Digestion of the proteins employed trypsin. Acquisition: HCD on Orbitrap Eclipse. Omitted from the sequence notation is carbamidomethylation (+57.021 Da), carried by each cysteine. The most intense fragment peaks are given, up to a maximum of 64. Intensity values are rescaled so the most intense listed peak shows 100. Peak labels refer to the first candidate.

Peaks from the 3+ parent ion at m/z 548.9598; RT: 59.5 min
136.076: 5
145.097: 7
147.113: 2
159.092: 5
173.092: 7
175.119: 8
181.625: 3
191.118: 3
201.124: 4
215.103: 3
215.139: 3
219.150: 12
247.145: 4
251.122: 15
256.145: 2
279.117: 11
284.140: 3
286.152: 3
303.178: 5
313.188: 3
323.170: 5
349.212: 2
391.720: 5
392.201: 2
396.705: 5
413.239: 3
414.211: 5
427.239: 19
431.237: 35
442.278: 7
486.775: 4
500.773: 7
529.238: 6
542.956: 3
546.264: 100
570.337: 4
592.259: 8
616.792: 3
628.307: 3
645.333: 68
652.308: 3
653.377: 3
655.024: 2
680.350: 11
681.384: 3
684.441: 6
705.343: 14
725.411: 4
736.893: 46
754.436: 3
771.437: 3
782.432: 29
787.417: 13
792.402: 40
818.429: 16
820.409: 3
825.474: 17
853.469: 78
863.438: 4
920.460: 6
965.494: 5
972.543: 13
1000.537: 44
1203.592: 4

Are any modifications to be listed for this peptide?
Negative.

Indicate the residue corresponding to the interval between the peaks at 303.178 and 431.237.
The residue mass of glutamine (Q) is 128.059, which matches the gap of 128.059.

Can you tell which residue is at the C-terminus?
R (arginine).

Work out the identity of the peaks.
175.119	y1
303.178	y2
431.237	y3
546.264	y4
645.333	y5
323.170	y5²⁺
792.402	y6
396.705	y6²⁺
863.438	y7
920.460	y8
1203.592	y10
680.350	y11²⁺
736.893	y12²⁺
787.417	y13²⁺
173.092	b2
442.278	b4
725.411	b6
782.432	b7
391.720	b7²⁺
853.469	b8
427.239	b8²⁺
1000.537	b9
500.773	b9²⁺
286.152	y2-NH3
414.211	y3-NH3
529.238	y4-NH3
628.307	y5-NH3
145.097	a2
754.436	a7
825.474	a8
972.543	a9
542.956	precursor-H2O³⁺
215.103	int(VD)
215.139	int(TI)
219.150	int(FV-CO)
247.145	int(FV)
256.145	int(PW-CO)
284.140	int(PW)
159.092	Imm-W

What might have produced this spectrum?
ATIRPWGAFVDQQR
Conf.: 0.99
Other candidates: none close
Apparently also in the isolation window: MFILSDGEGK/2 at m/z 548.77, with y1 147.113, b2 279.117, b3 392.201, y6 592.259, y7 705.343, y8 818.429, y9 965.494